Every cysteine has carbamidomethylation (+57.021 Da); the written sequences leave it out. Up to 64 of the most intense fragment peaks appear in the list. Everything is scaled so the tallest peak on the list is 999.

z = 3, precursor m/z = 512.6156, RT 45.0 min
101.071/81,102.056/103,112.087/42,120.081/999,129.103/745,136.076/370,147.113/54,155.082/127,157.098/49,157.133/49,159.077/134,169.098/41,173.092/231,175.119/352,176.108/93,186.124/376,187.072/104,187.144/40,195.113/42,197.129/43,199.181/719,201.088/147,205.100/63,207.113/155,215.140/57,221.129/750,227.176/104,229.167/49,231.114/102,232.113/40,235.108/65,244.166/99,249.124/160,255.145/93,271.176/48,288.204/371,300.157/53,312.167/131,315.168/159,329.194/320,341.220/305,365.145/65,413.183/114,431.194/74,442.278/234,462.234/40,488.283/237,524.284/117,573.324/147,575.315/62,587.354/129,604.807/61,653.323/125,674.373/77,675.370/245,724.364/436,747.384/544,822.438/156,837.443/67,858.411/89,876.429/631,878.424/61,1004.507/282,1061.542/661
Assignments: [(120.081, "F immonium"), (221.129, "internal-TF-CO"), (199.181, "a(2)"), (1061.542, "y(9)"), (876.429, "y(7)"), (747.384, "y(6)"), (186.124, "internal-GK"), (288.204, "y(2)"), (175.119, "y(1)"), (488.283, "y(4)"), (173.092, "internal-AE-CO"), (249.124, "internal-TF"), (315.168, "internal-GKE"), (201.088, "internal-AE"), (587.354, "y(5)"), (227.176, "b(2)"), (102.056, "E immonium"), (231.114, "internal-TF-H2O"), (858.411, "y(7)-H2O"), (604.807, "y(10)++"), (215.140, "internal-IT"), (271.176, "y(2)-NH3"), (197.129, "internal-IT-H2O"), (112.087, "R-NH3 immonium"), (462.234, "internal-FGKE"), (187.144, "internal-IT-CO")]
Ranked matches:
#1 IITFGKECVAELR, near certain
Molecular formula: C68H114N18O20S
Mass error: +4.7 ppm
Explained intensity: 57%
Bonds covered: 9 of 12
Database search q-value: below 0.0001
Protein match: Protein translocase subunit SecE (secE, A0AA87TET4)
Position in protein: 4-16
Observed mass: 1534.825 Da
Another precursor seems to contribute: DAIAEFTTR, 2+, precursor 512.26. Ions: b(2) 187.072, b(3) 300.157, y(4) 524.284, y(5) 653.323, y(6) 724.364, y(7) 837.443

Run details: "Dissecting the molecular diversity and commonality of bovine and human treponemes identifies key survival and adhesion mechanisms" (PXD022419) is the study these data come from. Conditions of this sample: material: cell pellet. Peptides were produced with trypsin as the protease. Instrument = Q Exactive.